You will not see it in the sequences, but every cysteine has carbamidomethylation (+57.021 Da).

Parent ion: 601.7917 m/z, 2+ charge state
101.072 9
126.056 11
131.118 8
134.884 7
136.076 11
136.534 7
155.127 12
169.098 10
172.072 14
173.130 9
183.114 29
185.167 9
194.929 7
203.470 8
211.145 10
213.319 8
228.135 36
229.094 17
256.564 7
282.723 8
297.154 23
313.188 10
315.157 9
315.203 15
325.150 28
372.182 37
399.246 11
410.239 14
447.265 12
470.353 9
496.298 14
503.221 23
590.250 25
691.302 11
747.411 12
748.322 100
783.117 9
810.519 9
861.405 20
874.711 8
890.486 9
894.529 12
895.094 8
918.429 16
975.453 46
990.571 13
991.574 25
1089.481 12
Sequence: LNGGLGTSMGCK(+8)
Reliability: near certain
Alternatives: none
Molecular formula: C41[13C]6H83N13[15N]2O17S2 | Matched intensity: 51% | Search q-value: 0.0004
Fragment assignments: 155.127 = y1 | 172.072 = int. NG | 228.135 = b2 | 229.094 = int. NGG | 315.157 = y2 | 325.150 = b4-NH3 | 372.182 = y3 | 503.221 = y4 | 590.250 = y5 | 691.302 = y6 | 748.322 = y7 | 861.405 = y8 | 918.429 = y9 | 975.453 = y10

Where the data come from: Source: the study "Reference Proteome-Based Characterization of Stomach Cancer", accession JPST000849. Species of origin: Homo sapiens. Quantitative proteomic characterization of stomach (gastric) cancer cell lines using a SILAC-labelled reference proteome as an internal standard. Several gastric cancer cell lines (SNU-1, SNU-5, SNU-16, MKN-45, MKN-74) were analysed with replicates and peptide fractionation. Gastric cancer cell lysates mixed with a heavy SILAC-labelled reference proteome, digested, peptides fractionated, and fractions analysed by LC-MS/MS on a Q Exactive. The protease used was trypsin. Mass spectrometer Q Exactive, fragmentation HCD.